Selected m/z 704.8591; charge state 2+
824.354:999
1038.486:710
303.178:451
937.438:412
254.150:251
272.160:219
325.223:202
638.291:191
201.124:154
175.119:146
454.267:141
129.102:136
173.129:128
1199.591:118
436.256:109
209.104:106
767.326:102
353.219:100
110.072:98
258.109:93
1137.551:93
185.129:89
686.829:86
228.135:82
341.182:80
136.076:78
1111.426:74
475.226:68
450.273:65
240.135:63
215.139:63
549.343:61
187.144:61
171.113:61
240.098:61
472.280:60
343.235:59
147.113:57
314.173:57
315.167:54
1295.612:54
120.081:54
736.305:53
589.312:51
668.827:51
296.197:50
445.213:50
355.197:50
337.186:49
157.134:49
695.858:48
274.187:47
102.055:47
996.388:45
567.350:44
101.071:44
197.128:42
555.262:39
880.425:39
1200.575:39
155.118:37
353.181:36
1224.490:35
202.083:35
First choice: LGTVTIGEYGDQR
Assignment confidence: high, 99%
Formula: C60H97N17O22
Calculated mass: 1407.6994 Da
Share of listed intensity explained: 65%
Bonds covered: 11 of 12
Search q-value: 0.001
Protein: Uncharacterized protein, isoform D (Dmel\CG5921, Q9W443)
Protein positions: 826-838
Precursor neutral mass: 1407.704 Da
Peaks accounted for:
ion	m/z
immonium Q	101.071
immonium E	102.055
immonium Y	136.076
b2	171.113
TV-CO internal	173.129
y1	175.119
TI-CO internal	187.144
TI-H2O internal	197.128
TV internal	201.124
TI internal	215.139
b3-H2O	254.150
b3	272.160
y2	303.178
b4-H2O	353.219
b5-H2O	454.267
b5	472.280
y4	475.226
b6-H2O	567.350
y5	638.291
p-H2O++	695.858
y6	767.326
y7	824.354
y8	937.438
y9	1038.486
y10	1137.551
y12	1295.612

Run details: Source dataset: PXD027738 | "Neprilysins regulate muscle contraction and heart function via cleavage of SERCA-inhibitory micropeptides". The sample derives from Drosophila melanogaster. The study asks how the Drosophila endopeptidase Neprilysin 4 (Nep4) regulates SERCA-inhibitory Sarcolamban micropeptides, and through them muscle contraction and heart function. In this dataset, anti-GFP pull-downs from third instar larvae expressing GFP-tagged Nep4 in muscle were run to find interaction partners. Label-free quantification was planned against GFP-only control genotypes. Sample details: material: third instar larvae; genotype: mef2-Gal4 > UAS-Nep4A::roGFP (muscle overexpression of GFP-tagged Nep4); treatment: bait: Nep4A::roGFP; extract: anti-GFP pull-down, on-bead tryptic digest. Peptides were generated by digestion with trypsin. The instrument in this experiment was Q Exactive.